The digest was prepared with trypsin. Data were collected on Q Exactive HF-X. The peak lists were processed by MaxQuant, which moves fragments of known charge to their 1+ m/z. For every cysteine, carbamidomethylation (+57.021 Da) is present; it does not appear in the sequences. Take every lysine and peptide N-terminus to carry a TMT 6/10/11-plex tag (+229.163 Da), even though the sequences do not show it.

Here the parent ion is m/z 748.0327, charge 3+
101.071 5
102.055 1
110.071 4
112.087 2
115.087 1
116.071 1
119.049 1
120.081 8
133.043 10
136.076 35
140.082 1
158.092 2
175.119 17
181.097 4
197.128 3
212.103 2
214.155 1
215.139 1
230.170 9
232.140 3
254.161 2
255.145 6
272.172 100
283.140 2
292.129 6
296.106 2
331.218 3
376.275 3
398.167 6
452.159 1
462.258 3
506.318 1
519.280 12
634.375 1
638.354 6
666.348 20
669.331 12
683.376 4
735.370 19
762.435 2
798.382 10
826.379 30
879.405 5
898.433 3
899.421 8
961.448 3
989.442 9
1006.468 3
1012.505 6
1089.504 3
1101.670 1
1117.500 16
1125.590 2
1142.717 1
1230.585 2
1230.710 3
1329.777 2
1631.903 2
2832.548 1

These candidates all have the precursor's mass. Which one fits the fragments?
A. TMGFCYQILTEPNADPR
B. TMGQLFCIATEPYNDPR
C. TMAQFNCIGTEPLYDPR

Choice A, TMGFCYQILTEPNADPR. b and y ions matched to peaks: 14 for A, 6 for B and 4 for C.

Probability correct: 99%
Assigned peaks:
m/z 175.119: y1
m/z 272.172: y2
m/z 669.331: y6
m/z 899.421: y8
m/z 1012.505: y9
m/z 1125.590: y10
m/z 331.218: b1
m/z 462.258: b2
m/z 519.280: b3
m/z 666.348: b4
m/z 826.379: b5
m/z 989.442: b6
m/z 1117.500: b7
m/z 1230.585: b8
m/z 158.092: y1-17
m/z 254.161: y2-18
m/z 255.145: y2-17
m/z 638.354: a4
m/z 798.382: a5
m/z 961.448: a6
m/z 1089.504: a7
m/z 197.128: internal-LT-18
m/z 212.103: internal-PN
m/z 215.139: internal-LT
m/z 283.140: internal-PNA
m/z 292.129: internal-YQ
m/z 398.167: internal-PNAD
m/z 452.159: internal-CYQ
m/z 101.071: imm(Q)
m/z 102.055: imm(E)
m/z 112.087: imm(R-17)
m/z 120.081: imm(F)
m/z 133.043: imm(C(cam))
m/z 136.076: imm(Y)
m/z 230.170: whole tag